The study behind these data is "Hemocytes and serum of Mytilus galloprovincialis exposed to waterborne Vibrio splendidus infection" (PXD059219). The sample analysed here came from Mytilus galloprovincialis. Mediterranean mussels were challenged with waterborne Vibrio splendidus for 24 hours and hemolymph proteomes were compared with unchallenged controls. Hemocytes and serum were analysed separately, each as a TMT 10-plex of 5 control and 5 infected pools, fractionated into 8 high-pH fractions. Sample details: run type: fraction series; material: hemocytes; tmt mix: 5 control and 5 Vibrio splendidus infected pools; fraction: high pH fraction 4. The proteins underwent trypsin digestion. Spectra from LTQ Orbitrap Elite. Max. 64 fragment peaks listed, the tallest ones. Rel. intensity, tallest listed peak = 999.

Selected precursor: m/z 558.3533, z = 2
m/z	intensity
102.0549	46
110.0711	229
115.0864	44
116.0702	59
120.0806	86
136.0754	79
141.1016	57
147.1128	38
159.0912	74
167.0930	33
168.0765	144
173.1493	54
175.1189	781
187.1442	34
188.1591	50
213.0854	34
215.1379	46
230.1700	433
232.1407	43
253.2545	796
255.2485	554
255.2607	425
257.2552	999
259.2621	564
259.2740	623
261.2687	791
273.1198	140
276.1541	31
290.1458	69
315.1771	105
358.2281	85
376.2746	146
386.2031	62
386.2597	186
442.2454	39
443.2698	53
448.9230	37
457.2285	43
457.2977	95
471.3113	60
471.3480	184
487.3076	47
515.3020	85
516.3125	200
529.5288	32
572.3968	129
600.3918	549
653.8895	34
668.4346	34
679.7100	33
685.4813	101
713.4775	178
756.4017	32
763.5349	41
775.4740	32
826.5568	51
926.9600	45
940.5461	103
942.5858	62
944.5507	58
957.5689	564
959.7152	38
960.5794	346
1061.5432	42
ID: LK[+229.1629]EILDR, probability 0.95
Chemical formula: C47[13C]4H91N12[15N]O14
Explained intensity: 26%
Bond coverage: 5 of 6
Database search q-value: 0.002
Measured neutral mass: 1114.692 Da
Order not shown by the fragments: L1-K2
Ion assignments: 175.1189 -> y_1, 290.1458 -> y_2, 516.3125 -> y_4, 471.3480 -> b_2, 600.3918 -> b_3, 713.4775 -> b_4, 826.5568 -> b_5, 273.1198 -> y_2-NH3, 386.2031 -> y_3-NH3, 572.3968 -> a_3, 685.4813 -> a_4, 102.0549 -> Imm-E, 230.1700 -> whole tag